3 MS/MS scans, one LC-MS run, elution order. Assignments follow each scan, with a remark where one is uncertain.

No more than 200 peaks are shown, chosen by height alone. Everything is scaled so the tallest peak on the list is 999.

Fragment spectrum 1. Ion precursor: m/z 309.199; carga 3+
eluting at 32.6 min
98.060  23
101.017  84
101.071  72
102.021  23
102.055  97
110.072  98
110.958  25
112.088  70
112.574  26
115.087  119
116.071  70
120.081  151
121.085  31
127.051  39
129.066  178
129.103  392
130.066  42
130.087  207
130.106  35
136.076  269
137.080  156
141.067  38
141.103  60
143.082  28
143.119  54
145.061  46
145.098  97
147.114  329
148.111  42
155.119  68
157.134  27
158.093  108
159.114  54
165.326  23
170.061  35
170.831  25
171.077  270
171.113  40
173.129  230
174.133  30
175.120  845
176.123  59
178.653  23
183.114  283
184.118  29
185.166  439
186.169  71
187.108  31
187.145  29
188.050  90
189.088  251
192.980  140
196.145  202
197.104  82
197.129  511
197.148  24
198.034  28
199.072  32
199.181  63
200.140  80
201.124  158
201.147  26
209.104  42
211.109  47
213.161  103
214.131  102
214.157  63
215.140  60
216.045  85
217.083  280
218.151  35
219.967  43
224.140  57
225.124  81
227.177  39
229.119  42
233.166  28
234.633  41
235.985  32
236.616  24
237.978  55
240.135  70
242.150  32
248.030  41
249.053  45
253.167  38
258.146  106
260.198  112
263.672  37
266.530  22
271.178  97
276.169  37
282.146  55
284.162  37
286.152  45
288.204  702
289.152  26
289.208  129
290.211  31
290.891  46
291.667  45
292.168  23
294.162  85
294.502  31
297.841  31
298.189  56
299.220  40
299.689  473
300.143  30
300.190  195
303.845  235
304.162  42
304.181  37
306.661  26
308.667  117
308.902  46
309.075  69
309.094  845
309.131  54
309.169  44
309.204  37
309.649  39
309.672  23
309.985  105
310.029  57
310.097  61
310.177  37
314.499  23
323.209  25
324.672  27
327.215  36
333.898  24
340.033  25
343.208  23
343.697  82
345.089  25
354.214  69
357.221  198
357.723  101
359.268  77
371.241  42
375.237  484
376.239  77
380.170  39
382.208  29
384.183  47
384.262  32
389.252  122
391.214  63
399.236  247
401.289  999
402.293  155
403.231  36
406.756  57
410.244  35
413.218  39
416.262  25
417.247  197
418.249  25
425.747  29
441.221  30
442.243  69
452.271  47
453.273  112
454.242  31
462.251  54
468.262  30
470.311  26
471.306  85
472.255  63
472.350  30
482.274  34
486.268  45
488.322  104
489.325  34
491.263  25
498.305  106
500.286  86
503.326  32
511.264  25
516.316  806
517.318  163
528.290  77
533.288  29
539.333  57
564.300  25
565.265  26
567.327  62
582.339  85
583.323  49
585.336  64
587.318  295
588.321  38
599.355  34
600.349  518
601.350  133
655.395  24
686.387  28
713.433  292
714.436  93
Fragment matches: -
Top hit: no reliable match

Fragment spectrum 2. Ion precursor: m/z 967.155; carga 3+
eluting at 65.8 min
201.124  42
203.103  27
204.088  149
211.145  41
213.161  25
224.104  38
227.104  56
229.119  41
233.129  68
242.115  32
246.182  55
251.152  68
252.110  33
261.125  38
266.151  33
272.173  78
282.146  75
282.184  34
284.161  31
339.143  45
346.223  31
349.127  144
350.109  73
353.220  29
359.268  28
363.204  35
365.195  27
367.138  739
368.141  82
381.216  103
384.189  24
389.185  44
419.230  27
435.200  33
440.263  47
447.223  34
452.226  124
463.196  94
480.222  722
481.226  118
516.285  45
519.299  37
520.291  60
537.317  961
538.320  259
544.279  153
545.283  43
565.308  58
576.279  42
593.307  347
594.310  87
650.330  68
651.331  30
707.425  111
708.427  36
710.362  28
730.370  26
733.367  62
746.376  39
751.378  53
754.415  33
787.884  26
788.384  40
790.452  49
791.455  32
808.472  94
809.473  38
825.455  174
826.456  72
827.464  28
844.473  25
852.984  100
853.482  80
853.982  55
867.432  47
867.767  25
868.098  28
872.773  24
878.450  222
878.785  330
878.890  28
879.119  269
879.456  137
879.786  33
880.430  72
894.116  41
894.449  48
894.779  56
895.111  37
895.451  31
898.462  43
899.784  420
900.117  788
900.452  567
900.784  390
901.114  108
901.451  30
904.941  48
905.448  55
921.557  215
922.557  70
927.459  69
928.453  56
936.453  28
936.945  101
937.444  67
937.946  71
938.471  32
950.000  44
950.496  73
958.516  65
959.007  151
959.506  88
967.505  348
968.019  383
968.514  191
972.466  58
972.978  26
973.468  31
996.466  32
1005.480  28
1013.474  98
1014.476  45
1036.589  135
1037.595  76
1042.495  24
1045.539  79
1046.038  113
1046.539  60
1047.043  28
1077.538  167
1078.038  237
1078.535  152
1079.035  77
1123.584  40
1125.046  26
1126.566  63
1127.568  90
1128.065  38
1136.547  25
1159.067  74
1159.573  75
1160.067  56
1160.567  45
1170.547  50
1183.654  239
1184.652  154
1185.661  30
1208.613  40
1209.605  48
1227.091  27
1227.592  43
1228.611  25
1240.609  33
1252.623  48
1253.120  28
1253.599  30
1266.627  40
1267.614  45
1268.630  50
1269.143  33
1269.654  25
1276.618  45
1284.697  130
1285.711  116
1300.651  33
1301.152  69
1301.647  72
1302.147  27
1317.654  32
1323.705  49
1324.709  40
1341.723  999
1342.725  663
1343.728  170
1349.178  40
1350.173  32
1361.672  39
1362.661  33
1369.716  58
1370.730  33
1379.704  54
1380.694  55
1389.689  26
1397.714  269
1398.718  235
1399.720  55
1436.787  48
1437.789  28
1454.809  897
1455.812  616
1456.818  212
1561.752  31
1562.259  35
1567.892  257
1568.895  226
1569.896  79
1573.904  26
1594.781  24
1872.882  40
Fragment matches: -
Top hit: no peptide assigned

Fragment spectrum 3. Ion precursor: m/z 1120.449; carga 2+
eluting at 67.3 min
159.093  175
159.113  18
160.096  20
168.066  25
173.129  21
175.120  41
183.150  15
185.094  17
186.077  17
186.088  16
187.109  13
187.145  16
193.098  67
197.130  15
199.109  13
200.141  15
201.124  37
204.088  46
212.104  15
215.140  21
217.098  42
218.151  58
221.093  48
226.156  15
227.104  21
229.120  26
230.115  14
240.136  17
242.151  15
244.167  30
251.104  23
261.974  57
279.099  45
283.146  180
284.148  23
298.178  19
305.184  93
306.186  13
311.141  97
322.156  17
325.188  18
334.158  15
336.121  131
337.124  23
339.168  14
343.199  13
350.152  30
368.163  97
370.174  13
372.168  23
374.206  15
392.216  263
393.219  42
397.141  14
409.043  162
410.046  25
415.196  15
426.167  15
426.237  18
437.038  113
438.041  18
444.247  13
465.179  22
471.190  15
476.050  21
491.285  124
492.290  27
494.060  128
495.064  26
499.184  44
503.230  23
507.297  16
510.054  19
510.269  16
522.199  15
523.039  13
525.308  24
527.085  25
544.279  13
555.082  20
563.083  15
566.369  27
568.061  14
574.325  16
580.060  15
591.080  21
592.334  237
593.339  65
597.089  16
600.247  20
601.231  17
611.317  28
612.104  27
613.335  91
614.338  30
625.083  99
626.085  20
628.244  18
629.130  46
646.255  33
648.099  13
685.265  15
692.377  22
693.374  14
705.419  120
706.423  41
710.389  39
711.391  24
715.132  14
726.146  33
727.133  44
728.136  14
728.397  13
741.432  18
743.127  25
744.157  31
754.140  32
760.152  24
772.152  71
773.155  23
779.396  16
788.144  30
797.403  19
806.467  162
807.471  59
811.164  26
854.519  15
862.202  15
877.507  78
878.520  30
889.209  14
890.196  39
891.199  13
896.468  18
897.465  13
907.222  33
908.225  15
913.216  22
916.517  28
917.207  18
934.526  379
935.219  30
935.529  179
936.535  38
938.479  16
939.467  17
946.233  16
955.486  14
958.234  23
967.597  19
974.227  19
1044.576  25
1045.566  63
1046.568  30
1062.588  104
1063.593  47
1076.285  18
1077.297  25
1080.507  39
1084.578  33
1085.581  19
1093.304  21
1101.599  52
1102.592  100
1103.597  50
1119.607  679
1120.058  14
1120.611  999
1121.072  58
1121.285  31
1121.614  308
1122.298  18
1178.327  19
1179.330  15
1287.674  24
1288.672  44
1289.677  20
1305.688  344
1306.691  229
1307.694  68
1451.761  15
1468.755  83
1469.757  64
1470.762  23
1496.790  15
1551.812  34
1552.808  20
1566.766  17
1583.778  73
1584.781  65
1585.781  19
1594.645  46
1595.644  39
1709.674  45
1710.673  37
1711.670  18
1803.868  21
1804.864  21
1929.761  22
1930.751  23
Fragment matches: -
Top hit: no confident match

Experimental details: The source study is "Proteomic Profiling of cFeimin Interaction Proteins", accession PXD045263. The sample was taken from Homo sapiens. The sample: strain: HSkMC; material: skeletal muscle cells; genotype: overexpression of Flag-tagged cFeimin; treatment: adenoviral infection; bait Flag-cFeimin; time: 48 h differentiation; extract: anti-Flag (DYKDDDK) agarose pull-down; fraction: gel region 50-75 kDa. Protease used: trypsin. How were the spectra acquired? On Orbitrap Fusion, using HCD.